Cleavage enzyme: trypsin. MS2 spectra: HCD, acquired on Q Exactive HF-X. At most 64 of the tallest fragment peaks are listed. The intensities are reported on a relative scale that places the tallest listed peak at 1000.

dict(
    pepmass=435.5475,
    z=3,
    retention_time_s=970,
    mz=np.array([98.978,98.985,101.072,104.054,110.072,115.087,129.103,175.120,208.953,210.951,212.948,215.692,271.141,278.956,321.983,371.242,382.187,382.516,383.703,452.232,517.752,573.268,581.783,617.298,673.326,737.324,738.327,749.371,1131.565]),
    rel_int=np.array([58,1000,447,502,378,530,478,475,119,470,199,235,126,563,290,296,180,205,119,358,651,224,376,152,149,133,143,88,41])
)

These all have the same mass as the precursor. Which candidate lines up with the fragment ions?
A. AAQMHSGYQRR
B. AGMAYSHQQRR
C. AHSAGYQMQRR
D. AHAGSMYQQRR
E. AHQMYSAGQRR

It's A: AAQMHSGYQRR.

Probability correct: 99%
Fragment assignments: 517.75: y8++; 115.09: a2+; 104.05: immonium M; 175.12: y1+; 101.07: immonium Q; 110.07: immonium H; 581.78: y9++; 452.23: y7++; 573.27: y9-NH3++; 617.30: y10++; 271.14: b3+; 383.70: y6++; 749.37: y6-NH3+